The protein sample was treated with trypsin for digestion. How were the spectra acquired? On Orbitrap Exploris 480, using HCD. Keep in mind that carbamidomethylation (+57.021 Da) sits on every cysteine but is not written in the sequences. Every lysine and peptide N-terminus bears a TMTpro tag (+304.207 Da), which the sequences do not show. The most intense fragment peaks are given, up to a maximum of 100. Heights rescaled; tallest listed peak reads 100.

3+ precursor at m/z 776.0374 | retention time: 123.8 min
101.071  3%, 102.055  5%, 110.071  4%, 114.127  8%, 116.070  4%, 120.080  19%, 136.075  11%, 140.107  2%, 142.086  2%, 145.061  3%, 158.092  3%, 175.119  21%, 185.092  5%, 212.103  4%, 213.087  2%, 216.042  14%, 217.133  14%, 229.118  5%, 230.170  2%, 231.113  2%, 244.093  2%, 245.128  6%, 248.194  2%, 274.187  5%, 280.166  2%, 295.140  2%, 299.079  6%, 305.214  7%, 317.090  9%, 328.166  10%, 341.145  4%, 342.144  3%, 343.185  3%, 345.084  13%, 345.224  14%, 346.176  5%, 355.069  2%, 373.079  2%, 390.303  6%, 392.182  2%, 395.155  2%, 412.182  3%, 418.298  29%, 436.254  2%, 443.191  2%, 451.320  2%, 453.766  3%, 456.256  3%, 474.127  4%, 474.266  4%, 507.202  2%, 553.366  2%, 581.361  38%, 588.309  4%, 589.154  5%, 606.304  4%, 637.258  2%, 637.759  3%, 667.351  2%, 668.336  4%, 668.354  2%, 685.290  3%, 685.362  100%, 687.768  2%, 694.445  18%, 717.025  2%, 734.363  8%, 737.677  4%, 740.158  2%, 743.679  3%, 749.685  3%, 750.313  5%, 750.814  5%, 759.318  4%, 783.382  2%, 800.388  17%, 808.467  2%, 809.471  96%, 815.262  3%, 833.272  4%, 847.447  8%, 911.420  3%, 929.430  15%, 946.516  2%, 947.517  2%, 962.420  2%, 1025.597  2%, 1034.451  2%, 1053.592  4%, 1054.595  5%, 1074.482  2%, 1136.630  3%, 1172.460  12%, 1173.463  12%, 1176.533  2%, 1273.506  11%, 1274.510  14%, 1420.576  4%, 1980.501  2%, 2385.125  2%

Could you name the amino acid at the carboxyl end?
R = arginine.

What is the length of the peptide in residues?
16 residues long.

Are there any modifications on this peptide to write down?
Yes, this peptide carries phosphorylation on Y8.

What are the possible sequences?
IYIDPFTY(+79.97)EDPNEAVR
Confidence: confident, 99%
Runners-up: none

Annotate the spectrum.
- y1, 175.119
- y2, 274.187
- y3, 345.224
- y4, 474.266
- y5, 588.309
- y6, 685.362
- y6^2, 343.185
- y7, 800.388
- y8, 929.430
- y9, 1172.460
- y10, 1273.506
- y10^2, 637.258
- y11, 1420.576
- y12^2, 759.318
- b1, 418.298
- b2, 581.361
- b3, 694.445
- b4, 809.471
- b6, 1053.592
- y1-17, 158.092
- y4-18, 456.256
- y6-18, 667.351
- y6-17, 668.336
- y7-17^2, 392.182
- y8-18, 911.420
- y12-18^2, 750.313
- b7-18, 1136.630
- a1, 390.303
- a2, 553.366
- a6, 1025.597
- int(DP-28), 185.092
- int(PN), 212.103
- int(DP), 213.087
- int(PF-28), 217.133
- int(ID), 229.118
- int(NE), 244.093
- int(PF), 245.128
- int(TY(+79.97)-28), 317.090
- int(PFT-18), 328.166
- int(PNE), 341.145
- int(TY(+79.97)), 345.084
- int(PFT), 346.176
- int(Y(+79.97)E-18), 355.069
- int(Y(+79.97)E), 373.079
- int(PNEA), 412.182
- int(TY(+79.97)E), 474.127
- int(TY(+79.97)ED), 589.154
- int(PFTY(+79.97)ED), 833.272
- imm(E), 102.055
- imm(F), 120.080
- imm(Y), 136.075
- imm(Y(ph)), 216.042
- whole tag, 305.214
- y10^2 isotope, 637.759
- y12-18^2 isotope, 750.814
- b6 isotope, 1054.595
- y9 isotope, 1173.463
- y10 isotope, 1274.510

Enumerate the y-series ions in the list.
y1, y2, y3, y4, y5, y6, y7, y8, y9, y10, y11 and y12.

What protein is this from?
Ephrin type-B receptor 1 (EPHB1, P54762), residues 593 to 608 (other genes whose proteins hold it: 1).